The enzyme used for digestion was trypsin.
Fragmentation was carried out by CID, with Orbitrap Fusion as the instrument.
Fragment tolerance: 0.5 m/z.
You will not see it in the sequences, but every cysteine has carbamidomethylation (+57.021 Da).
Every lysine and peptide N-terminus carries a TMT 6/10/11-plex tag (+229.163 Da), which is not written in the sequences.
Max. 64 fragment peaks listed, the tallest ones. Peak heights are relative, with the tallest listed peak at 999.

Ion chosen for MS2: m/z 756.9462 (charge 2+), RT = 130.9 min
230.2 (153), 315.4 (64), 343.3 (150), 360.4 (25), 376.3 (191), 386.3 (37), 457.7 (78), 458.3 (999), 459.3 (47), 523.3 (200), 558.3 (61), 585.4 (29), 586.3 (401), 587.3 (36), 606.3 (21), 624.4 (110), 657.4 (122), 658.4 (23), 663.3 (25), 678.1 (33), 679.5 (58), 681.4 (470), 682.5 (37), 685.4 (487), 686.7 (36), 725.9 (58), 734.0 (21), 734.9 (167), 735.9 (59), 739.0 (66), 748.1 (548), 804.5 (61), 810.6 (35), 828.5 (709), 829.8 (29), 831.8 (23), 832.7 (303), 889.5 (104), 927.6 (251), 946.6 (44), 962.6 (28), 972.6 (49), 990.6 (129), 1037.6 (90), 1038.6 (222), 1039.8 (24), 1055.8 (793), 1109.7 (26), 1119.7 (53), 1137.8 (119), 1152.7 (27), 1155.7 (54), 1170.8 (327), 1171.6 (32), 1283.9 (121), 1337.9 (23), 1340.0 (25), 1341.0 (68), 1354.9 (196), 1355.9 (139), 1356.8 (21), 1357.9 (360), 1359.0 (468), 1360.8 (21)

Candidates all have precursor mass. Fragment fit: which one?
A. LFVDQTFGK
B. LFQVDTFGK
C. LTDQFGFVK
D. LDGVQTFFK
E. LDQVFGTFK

Option E.

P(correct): 0.99
Fragment ions:
315.4: a1
343.3: b1
376.3: y1
458.3: b2
459.3: b2 isotope
523.3: y2
558.3: a3
586.3: b3
587.3: b3 isotope
606.3: y3-H2O
624.4: y3
657.4: a4
681.4: y4
682.5: y4 isotope
685.4: b4
748.1: p-H2O^2+
804.5: a5
810.6: y5-H2O
828.5: y5
832.7: b5
889.5: b6
927.6: y6
962.6: a7
972.6: b7-H2O
990.6: b7
1037.6: y7-H2O
1038.6: y7-NH3
1039.8: y7-NH3 isotope
1055.8: y7
1109.7: a8
1119.7: b8-H2O
1137.8: b8
1152.7: y8-H2O
1170.8: y8